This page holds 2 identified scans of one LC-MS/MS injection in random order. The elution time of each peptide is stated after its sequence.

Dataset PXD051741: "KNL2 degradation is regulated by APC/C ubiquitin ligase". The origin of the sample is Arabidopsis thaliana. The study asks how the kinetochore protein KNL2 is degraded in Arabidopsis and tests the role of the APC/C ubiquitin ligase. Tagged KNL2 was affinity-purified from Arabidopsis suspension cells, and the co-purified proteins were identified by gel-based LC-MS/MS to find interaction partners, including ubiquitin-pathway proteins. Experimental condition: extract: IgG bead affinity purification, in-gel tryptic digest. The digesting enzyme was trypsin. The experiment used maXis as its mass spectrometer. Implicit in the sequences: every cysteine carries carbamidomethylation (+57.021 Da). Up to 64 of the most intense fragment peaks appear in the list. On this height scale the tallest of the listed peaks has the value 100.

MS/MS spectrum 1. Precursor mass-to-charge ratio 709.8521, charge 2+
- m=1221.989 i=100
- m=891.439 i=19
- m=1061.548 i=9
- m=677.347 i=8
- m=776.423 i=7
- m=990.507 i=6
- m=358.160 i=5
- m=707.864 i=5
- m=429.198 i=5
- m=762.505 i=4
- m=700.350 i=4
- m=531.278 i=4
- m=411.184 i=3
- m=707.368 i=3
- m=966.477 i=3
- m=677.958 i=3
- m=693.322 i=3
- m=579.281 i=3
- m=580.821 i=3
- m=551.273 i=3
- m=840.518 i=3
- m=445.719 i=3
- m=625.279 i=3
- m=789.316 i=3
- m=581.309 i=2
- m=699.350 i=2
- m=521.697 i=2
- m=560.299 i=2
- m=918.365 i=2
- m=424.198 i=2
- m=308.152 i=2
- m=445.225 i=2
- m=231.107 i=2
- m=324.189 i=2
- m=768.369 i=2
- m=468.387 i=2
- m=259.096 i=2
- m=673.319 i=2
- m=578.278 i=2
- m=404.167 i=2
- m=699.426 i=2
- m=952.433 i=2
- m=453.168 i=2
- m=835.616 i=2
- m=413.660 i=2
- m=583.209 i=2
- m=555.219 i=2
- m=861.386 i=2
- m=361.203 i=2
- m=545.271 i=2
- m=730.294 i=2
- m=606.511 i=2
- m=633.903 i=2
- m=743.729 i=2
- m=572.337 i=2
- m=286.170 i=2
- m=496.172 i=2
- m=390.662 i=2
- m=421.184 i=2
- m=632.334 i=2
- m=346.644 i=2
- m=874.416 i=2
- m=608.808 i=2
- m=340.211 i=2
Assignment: EEVAVDVVHEHR
Confidence: 99%
Annotation: y4 (578.278) | y5 (677.347) | y6 (776.423) | y7 (891.439) | y8 (990.507) | y9 (1061.548) | y9++ (531.278) | y10++ (580.821) | b2 (259.096) | b3 (358.160) | b4 (429.198) | y3-NH3 (424.198) | y7-NH3 (874.416) | b4-H2O (411.184) | b6-H2O (625.279) | b10-H2O++ (545.271) | HEH internal (404.167)
tR = 21.1 min

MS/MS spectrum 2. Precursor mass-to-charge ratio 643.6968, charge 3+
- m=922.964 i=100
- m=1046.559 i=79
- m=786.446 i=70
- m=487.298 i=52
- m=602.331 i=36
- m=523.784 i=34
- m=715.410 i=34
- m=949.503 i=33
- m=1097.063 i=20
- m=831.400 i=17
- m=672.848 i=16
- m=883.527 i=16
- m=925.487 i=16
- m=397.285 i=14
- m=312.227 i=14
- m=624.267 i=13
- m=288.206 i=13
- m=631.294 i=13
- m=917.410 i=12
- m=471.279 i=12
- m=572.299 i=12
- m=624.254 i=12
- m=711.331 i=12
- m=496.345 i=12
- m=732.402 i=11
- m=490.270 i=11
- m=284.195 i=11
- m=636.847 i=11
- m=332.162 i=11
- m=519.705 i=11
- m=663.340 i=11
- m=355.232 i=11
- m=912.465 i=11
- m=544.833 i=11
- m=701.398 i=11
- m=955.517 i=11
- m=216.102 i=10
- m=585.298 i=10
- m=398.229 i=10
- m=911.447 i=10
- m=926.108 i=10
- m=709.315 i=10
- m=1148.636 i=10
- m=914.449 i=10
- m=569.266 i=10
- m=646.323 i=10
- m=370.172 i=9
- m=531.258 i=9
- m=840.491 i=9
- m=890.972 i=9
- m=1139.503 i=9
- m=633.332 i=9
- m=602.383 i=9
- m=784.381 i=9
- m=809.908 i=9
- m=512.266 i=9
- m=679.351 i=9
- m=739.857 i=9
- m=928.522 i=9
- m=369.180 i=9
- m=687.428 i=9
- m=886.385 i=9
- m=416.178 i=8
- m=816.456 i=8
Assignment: VLVLAATNTPYALDQAIR
Confidence: 99%
Annotation: y2 (288.206) | y4 (487.298) | y5 (602.331) | y6 (715.410) | y7 (786.446) | y8 (949.503) | y9 (1046.559) | y9++ (523.784) | b3 (312.227) | b5 (496.345) | b9 (883.527) | y5-NH3 (585.298) | y12-H2O++ (672.848) | VLA internal (284.195) | PYA internal (332.162) | VLAA internal (355.232)
tR = 54.9 min